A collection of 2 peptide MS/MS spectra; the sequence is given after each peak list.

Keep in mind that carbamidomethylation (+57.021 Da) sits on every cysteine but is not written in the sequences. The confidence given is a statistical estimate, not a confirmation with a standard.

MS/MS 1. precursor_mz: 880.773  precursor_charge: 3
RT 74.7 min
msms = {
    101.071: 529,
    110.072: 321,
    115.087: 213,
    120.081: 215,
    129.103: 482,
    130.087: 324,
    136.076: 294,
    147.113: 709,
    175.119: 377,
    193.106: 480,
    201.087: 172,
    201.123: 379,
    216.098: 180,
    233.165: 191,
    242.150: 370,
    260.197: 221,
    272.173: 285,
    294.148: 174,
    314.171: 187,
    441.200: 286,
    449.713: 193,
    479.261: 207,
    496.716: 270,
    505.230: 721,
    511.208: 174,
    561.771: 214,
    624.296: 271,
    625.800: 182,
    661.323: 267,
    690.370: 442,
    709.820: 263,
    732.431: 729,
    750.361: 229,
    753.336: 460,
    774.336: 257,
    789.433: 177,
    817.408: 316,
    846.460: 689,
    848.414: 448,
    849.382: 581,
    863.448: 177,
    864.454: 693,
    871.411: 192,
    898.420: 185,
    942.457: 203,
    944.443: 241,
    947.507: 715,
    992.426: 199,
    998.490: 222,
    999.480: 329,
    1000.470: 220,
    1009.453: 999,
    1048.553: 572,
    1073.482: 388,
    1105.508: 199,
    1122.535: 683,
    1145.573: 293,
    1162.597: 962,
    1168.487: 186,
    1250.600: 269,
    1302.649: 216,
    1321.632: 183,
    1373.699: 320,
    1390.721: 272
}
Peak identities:
y1 +K	147.11
y2 +L	260.20
y6	690.37
y7 +V	789.43
y8 +G	846.46
y9 +T	947.51
y10 +T	1048.55
y11 +N	1162.60
y13 +AR(cit)	1390.72
b4	511.21
b5 +L	624.30
b6 +E	753.34
b7^2 +Q	441.20
b8 +Q	1009.45
b8^2	505.23
b9 +I	1122.54
b9^2	561.77
b10 +Q	1250.60
b10^2	625.80
b11 +A	1321.63
b11^2	661.32
y1-H2O	129.10
y1-NH3	130.09
y11-NH3	1145.57
y12-NH3	1302.65
y13-NH3	1373.70
b8-NH3	992.43
b8-NH3^2	496.72
b9-NH3	1105.51
int EA	201.09
int VT	201.12
int NT	216.10
int QI	242.15
int EAL	314.17
Q immonium	101.07
H immonium	110.07
Match: MQHNLEQQIQAR(cit)NTTGVTEEALK
Chance of being right: 99%
Mods: citrullination on R12 | Calculated monoisotopic mass: 2639.2973 Da | Intensity explained: 62% | Stretches of unproven order: M1-N4, T18-A21

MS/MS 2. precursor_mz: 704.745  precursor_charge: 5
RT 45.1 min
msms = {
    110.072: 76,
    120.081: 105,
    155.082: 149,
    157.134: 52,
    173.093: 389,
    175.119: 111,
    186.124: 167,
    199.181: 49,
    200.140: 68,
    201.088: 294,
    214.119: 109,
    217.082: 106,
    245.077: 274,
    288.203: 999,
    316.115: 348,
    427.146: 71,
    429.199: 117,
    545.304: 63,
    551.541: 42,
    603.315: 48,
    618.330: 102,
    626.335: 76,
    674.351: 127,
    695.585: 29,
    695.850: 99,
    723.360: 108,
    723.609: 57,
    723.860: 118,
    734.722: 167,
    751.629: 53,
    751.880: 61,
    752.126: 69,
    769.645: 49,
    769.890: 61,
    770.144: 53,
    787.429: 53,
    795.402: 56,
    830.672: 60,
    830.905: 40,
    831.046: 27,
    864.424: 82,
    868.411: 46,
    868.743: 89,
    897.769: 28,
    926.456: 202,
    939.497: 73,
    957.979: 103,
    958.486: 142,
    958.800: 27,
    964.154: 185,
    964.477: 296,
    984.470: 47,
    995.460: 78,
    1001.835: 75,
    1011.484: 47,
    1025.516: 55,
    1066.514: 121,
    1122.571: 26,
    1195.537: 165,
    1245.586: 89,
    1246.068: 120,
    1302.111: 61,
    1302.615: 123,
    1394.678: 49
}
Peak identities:
y1 +R	175.12
y2 +I	288.20
y5 +AAD	545.30
y6 +E	674.35
y7 +L	787.43
y15^3	626.34
y18^3 +PID	734.72
y23^3	926.46
y24^3 +L	964.15
y25^3 +L	1001.84
y26^3 +A	1025.52
b2 +AE	201.09
b3 +D	316.12
b4-H2O	427.15
a2	173.09
int SE	217.08
int ED	245.08
int DEAL	429.20
H immonium	110.07
Match: AEDEALLSEEDDPIDRRPWTQQHLEAADIR via the M+1 peak
Chance of being right: 85%
Other possibilities: anything else, probability 15%
Mods: none | Calculated monoisotopic mass: 3517.6710 Da | Intensity explained: 51% | Stretches of unproven order: A1-E2, S8-D12, P13-D15, R16-H23, A26-D28

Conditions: Material from Homo sapiens was analysed. Peptides were generated by digestion with trypsin. The data were collected using HCD fragmentation.